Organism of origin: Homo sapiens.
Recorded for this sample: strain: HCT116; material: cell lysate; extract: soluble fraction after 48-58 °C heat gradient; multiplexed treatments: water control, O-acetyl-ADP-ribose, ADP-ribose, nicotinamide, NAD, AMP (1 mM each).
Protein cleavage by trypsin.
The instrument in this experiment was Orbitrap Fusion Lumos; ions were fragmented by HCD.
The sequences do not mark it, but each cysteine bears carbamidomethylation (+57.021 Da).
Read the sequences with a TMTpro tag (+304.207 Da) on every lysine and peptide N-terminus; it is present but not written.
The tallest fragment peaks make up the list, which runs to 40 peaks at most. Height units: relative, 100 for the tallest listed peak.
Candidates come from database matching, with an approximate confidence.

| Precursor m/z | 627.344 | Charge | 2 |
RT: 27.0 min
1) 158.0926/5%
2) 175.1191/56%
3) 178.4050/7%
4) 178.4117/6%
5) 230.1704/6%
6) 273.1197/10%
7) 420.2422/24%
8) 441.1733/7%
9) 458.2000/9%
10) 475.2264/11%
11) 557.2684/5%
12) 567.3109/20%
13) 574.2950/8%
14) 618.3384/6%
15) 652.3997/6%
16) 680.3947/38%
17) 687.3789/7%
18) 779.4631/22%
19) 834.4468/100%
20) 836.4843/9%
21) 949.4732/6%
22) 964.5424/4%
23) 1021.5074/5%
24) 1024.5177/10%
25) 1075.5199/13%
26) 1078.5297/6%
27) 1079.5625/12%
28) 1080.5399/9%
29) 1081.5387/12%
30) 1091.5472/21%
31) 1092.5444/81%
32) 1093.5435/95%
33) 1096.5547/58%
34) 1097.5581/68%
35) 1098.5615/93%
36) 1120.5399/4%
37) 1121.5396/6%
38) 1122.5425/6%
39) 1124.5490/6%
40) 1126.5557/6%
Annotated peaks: y1 at 175.1191 | y4 at 475.2264 | y5 at 574.2950 | y6 at 687.3789 | y7 at 834.4468 | b1 at 420.2422 | b2 at 567.3109 | b3 at 680.3947 | b4 at 779.4631 | b5 at 836.4843 | b6 at 964.5424 | b7 at 1079.5625 | y1-NH3 at 158.0926 | y2-NH3 at 273.1197 | y4-NH3 at 458.2000 | y5-NH3 at 557.2684 | a3 at 652.3997 | precursor-H2O++ at 618.3384
Assignment: DFLVGQDR (99%)
PTMs: only the fixed ones | Calculated monoisotopic mass: 1252.6736 Da | Protein: LRP chaperone MESD (MESD, Q14696) | Observed mass: 1252.673 Da | Order not fixed by the main ion series: none